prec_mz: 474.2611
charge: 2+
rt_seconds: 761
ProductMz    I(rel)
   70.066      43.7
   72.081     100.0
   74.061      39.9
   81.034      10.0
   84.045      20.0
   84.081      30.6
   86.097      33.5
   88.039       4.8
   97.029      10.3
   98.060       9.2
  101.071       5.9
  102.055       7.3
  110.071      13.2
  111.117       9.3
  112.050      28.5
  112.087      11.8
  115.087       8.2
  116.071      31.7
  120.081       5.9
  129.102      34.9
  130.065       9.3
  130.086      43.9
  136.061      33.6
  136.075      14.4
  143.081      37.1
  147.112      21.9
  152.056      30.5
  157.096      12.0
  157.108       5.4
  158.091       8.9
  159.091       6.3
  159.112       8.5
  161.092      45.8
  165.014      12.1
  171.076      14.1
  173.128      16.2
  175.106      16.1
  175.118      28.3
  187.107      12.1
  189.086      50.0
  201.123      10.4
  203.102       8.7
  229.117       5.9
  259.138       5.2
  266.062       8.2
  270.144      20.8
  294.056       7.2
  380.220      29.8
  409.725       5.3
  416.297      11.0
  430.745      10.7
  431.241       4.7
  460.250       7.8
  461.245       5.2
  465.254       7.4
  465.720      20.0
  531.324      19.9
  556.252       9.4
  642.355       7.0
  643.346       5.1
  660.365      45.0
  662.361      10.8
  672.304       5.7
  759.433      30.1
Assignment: STVEDRLK (prob. 99%)
Formula: C39H70N12O15
Calculated mass: 946.5084 Da
Mass error: -0.8 ppm
Intensity explained: 57%
Protein: Endoribonuclease L-PSP (CCNA_02241, A0A0H3CA66)
Position in protein: 4-11
Taxon: Caulobacter vibrioides
Neutral mass: 946.508 Da
Annotation:
- 72.081: immonium V
- 189.086: b2
- 161.092: a2
- 660.365: y5
- 130.086: y1-NH3
- 74.061: immonium T
- 129.102: y1-H2O
- 86.097: immonium L/I
- 84.081: immonium K-NH3
- 759.433: y6
- 380.220: y6²⁺
- 147.112: y1
- 270.144: b3-H2O
- 84.045: immonium E-H2O
- 531.324: y4
- 173.128: int(TV-CO)
- 171.076: b2-H2O
- 112.087: immonium R-NH3
- 416.297: y3
- 430.745: y7²⁺
- 201.123: int(TV)
- 465.254: precursor-H2O²⁺
- 102.055: immonium E
- 642.355: y5-H2O
- 229.117: int(VE)
- 88.039: immonium D

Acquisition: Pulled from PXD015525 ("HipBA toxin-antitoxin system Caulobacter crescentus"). The sample was prepared from Caulobacter vibrioides NA1000. Experimental condition: strain: NA1000; material: cells; genotype: wild type; time: exponential phase; medium: PYE; extract: SCX fraction, IMAC phosphopeptide enrichment. The protein sample was treated with trypsin for digestion. Instrument used: Q Exactive. Fragmentation used: HCD.